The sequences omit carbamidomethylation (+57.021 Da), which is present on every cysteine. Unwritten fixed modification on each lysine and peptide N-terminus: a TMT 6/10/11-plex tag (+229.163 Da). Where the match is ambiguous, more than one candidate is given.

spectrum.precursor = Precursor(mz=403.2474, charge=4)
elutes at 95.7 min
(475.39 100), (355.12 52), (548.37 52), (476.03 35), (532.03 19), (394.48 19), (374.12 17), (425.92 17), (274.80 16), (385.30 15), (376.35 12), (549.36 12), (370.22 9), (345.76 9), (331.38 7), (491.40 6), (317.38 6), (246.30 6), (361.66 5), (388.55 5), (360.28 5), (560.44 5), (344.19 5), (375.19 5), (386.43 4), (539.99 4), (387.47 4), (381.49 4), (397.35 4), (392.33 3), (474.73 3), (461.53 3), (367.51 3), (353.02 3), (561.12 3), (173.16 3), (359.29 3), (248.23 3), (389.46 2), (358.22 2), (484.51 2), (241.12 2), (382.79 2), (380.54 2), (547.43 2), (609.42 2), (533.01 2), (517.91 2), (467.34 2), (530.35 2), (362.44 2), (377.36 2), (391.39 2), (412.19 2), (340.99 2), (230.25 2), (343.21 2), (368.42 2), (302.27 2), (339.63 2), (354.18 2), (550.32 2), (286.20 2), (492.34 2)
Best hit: HIEIQVLGDK [99%]
Chemical formula: C67[13C]8H126N16[15N]2O20; Intensity explained: 44%; Bonds covered: 6 of 9; Neutral mass: 1608.960 Da
Assignments: 274.80 y3++, 376.35 y1, 377.36 y1 13C, 425.92 b5++, 475.39 b6++, 491.40 y2, 492.34 y2 13C, 532.03 b7++, 548.37 y3, 549.36 y3 13C, 609.42 b3

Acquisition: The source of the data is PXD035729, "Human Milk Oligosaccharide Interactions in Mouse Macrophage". This one is from Mus musculus. The proteins underwent trypsin digestion. Fragmentation: CID. Fragment tolerance: 0.5 m/z.